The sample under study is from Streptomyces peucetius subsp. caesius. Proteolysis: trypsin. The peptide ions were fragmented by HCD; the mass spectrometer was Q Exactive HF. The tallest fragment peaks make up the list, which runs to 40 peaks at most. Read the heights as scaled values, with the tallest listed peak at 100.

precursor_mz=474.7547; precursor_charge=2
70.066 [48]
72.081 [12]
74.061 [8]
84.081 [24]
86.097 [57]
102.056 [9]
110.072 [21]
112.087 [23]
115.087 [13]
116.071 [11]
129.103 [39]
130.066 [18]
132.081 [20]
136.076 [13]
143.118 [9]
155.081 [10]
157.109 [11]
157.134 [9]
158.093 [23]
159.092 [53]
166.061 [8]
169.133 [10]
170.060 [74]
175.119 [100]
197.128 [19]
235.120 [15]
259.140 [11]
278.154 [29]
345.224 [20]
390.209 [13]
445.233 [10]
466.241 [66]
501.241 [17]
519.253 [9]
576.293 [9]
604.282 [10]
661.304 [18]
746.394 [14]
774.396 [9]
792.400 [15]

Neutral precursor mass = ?
Result 947.495 Da; calc: (m/z − 1.00728) × 2.

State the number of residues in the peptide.
Number of residues: 8.

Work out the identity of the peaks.
  86.097 imm. L/I
  102.056 imm. E
  112.087 imm. R-NH3
  157.109 y1-H2O+
  158.093 y1-NH3+
  175.119 y1+
  345.224 y3+
  466.241 parent-NH3++
  604.282 b5+
  661.304 b6+
  746.394 a7+
  774.396 b7+
  792.400 y7+

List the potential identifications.
RGFNEGLR
Conf.: 0.99
Alternative assignments: none close

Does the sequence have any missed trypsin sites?
1 skipped, after R1.

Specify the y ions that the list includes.
y1, y3 and y7.

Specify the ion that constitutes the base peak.
The ion y1+ accounts for m/z 175.119: the last residue (R), charge 1+.

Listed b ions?
b5, b6 and b7.